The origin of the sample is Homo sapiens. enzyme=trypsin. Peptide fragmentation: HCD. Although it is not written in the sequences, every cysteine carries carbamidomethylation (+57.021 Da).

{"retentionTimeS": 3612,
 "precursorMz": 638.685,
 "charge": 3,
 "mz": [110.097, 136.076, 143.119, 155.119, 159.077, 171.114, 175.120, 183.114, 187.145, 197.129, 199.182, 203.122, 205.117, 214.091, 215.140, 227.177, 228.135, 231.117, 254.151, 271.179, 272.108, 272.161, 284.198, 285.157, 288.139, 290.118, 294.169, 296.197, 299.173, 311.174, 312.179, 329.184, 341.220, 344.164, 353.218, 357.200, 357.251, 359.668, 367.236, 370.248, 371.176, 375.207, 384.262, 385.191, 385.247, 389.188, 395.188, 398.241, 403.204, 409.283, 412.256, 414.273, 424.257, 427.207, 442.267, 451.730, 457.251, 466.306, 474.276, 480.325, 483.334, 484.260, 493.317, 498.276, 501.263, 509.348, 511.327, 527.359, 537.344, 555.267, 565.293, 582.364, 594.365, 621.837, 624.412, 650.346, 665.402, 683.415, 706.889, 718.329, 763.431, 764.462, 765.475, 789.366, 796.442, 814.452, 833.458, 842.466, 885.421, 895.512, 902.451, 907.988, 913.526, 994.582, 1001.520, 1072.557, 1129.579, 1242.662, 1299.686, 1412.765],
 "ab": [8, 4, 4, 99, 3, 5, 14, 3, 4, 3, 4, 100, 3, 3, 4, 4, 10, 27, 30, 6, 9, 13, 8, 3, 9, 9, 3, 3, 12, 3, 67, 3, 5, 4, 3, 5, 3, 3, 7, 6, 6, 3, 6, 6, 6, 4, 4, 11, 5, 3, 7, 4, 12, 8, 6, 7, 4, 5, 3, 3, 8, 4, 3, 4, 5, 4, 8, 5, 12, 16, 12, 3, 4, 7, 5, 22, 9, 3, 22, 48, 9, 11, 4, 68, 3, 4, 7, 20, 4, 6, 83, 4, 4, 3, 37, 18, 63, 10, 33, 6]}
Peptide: VMGTLLGLGAVLAYQDHR
Chance of being right: 0.99
Other candidates: n/a
Theoretical neutral mass: 1913.0193 Da; Explained intensity: 72%; Backbone bonds with an ion: 17 of 17; Neutral mass: 1913.033 Da; Residues the ladder does not order: none
Fragment matches:
a2	203.122
y7	902.451
y6	789.366
y2	312.179
y10	1129.579
y5	718.329
y8	1001.520
y12	1299.686
GTL-18 internal	254.151
b2	231.117
y12^2	650.346
y13^2	706.889
y9	1072.557
y4	555.267
y1	175.120
GTL internal	272.161
y10^2	565.293
GLGA internal	299.173
y11	1242.662
GLG internal	228.135
MGT internal	290.118
MGT-18 internal	272.108
b3	288.139
y14^2	763.431
LLG internal	284.198
y3	427.207
y11^2	621.837
y7^2	451.730
y16-18^2	833.458
GTLL internal	385.247
b4-18	371.176
y13	1412.765
b10-18	895.512
y8^2	501.263
MGTL internal	403.204
LGLG internal	341.220
LG internal	171.114
b4	389.188
y6^2	395.188
LL internal	227.177
TL-28 internal	187.145
y17^2	907.988
b5-18	484.260
b10	913.526
LG-28 internal	143.119
y7-17	885.421
TL internal	215.140
immonium Y	136.076
LL-28 internal	199.182
b11-18	994.582
y2-18	294.169
TL-18 internal	197.129
y5^2	359.668
GT internal	159.077